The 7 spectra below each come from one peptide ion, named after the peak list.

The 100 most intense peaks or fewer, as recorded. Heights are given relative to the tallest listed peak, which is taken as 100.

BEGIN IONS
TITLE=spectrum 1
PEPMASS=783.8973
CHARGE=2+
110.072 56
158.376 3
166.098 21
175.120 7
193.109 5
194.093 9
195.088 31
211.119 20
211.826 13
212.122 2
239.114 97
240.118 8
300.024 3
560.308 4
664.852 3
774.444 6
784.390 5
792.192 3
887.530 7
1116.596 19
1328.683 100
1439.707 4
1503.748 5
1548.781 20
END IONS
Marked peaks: y(1)+ +R (175.120), y(5)+ (560.308), y(7)+ +TI (774.444), y(8)+ +I (887.530), y(11)+ +GGD (1116.596), y(13)+ +PD (1328.683), y(13)++ (664.852), b(2)+ +HT (239.114), a(2)+ (211.119), imm H (110.072), a(2)+ 13C (212.122), b(2)+ 13C (240.118)
Possible identities:
- HTPDGGDITIGQTVR 0.90

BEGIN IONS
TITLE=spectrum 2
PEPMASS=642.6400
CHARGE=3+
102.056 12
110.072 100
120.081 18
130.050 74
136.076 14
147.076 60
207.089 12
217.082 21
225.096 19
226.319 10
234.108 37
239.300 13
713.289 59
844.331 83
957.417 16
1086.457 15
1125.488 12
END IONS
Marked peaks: y(1)+ +Q (147.076), y(2)+ +S (234.108), b(6)+ (713.289), b(7)+ +M (844.331), b(8)+ +I (957.417), b(9)+ +E (1086.457), y(1)-NH3+ (130.050), y(2)-NH3+ (217.082), internal-HS-H2O (207.089), internal-HS (225.096), imm E (102.056), imm H (110.072), imm F (120.081)
Possible identities:
- [-17.0265]-QTTFHDMIEVALHSVSQ 0.90

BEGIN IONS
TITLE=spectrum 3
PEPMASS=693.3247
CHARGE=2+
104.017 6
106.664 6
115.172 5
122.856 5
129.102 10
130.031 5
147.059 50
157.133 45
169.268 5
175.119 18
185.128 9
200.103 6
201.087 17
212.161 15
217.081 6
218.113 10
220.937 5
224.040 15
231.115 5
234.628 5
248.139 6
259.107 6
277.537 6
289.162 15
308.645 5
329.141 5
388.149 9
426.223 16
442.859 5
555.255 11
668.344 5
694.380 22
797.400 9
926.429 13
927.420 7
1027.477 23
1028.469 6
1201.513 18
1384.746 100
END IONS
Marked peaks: y(1)+ +R (175.119), y(3)+ +GG (289.162), y(4)+ +H (426.223), y(5)+ +E (555.255), y(6)+ +L (668.344), y(7)+ +E (797.400), y(8)+ +E (926.429), y(9)+ +T (1027.477), y(10)+ +C[+71.0371] (1201.513), b(2)+ +AI (185.128), a(2)+ (157.133)
Possible identities:
- AIC[+71.0371]TEELEHGGR 0.90

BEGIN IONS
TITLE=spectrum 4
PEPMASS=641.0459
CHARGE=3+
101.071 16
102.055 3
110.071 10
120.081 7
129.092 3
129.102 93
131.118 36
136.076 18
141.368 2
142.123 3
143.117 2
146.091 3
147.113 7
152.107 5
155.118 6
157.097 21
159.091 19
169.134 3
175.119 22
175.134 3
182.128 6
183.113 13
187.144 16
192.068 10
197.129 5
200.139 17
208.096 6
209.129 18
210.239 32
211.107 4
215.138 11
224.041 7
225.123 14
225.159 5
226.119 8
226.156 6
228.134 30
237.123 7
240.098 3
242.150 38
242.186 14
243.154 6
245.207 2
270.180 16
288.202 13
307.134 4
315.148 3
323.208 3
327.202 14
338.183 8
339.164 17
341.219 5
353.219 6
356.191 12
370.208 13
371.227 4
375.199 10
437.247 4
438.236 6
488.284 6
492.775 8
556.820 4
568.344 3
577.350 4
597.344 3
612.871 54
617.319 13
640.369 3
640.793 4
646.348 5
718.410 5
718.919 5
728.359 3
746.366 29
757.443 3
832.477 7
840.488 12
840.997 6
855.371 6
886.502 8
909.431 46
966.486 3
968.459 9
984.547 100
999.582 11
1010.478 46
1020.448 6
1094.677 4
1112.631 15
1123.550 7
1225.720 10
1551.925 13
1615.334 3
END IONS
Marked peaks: y(1)+ +R (175.119), y(2)+ +L (288.202), y(3)++ +E (209.129), y(5)+ +TQ (646.348), y(8)+ +PQL (984.547), y(8)++ (492.775), y(9)+ +K (1112.631), y(9)++ (556.820), y(10)+ +L (1225.720), y(13)+ +VQV (1551.925), y(14)++ +Q (840.488), b(2)+ +LQ (242.150), b(3)+ +Q (370.208), b(5)+ +VQ (597.344), y(12)-NH3++ (718.410), b(2)-NH3+ (225.123), internal-VQV (327.202), internal-QVL (341.219), internal-QQV (356.191), imm Q (101.071), imm E (102.055), b(2)+ 13C (243.154), y(14)++ 13C (840.997)
Possible identities:
- LQQVQVLKPQLTQELR 0.99

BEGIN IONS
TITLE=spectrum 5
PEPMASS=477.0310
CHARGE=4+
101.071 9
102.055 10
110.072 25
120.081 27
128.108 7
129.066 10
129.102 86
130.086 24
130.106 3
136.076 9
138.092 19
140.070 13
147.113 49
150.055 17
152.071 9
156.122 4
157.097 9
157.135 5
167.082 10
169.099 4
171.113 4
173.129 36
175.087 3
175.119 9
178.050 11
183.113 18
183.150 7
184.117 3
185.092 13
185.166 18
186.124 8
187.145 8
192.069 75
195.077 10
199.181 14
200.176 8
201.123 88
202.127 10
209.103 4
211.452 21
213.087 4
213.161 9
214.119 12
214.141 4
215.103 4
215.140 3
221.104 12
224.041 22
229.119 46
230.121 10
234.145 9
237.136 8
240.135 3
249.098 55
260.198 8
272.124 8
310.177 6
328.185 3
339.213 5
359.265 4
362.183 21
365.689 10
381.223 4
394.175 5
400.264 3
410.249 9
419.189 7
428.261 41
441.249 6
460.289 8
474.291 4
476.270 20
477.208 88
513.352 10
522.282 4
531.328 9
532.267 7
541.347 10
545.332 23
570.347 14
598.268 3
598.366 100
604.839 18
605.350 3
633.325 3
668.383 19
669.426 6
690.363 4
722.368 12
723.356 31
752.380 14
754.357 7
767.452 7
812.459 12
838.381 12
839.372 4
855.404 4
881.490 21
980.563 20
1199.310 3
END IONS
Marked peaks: y(1)+ +K (147.113), y(5)+ (460.289), y(6)+ +A (531.328), y(7)+ +H (668.383), y(8)+ +V (767.452), y(9)+ +N (881.490), y(9)++ (441.249), y(10)+ +V (980.563), y(12)++ +DL (604.839), b(4)+ (428.261), b(5)+ +L (541.347), b(6)+ +G (598.366), b(8)+ +VD (812.459), y(1)-H2O+ (129.102), y(1)-NH3+ (130.086), b(4)-H2O+ (410.249), a(4)+ (400.264), a(5)+ (513.352), internal-GVD (272.124), internal-VDL (328.185), imm H (110.072), y(1)-H2O+ 13C (130.106)
Possible identities:
- RLASLGVDLVNVHAAGGKK 0.99

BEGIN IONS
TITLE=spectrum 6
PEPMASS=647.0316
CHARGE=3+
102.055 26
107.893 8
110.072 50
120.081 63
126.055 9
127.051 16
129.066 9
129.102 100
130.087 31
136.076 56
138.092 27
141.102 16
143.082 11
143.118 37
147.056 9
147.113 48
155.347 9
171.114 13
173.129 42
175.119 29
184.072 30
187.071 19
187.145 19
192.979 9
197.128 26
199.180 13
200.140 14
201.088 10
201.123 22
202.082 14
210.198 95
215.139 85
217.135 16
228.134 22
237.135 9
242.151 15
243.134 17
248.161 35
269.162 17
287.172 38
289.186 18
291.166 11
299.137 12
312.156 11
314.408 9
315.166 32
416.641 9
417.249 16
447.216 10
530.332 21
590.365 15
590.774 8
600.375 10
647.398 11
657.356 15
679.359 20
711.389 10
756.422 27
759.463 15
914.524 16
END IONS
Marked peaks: y(1)+ +K (147.113), y(3)+ +AA (289.186), y(4)+ +Q (417.249), y(5)+ +I (530.332), y(9)+ (914.524), y(14)++ (756.422), b(3)+ +GSG (202.082), b(4)+ +L (315.166), y(1)-H2O+ (129.102), y(1)-NH3+ (130.087), y(2)-H2O+ (200.140), y(2)-NH3+ (201.123), b(2)-H2O+ (127.051), b(3)-H2O+ (184.072), a(4)+ (287.172), internal-AVA (242.151), imm E (102.055)
Possible identities:
- GSGLIC[+71.0371]RPAVAAELIQAAK 0.90

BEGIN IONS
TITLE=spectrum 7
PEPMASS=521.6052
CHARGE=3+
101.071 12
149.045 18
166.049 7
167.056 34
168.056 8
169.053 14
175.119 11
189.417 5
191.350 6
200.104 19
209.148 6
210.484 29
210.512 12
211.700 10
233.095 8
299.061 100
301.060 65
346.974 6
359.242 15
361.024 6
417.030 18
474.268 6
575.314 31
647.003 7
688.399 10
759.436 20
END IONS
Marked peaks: y(1)+ +R (175.119), y(3)+ +AL (359.242), y(4)+ +D (474.268), y(5)+ +T (575.314), y(6)+ +I (688.399), y(7)+ +A (759.436), b(2)+ +AQ (200.104), imm Q (101.071)
Possible identities:
- AQMTMIQAITDALR 0.99

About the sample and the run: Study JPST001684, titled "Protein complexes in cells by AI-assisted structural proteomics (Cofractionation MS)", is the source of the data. The sample was obtained from Bacillus subtilis subsp. subtilis str. 168. Proteins were proteolysed with trypsin. The instrument in this experiment was Q Exactive.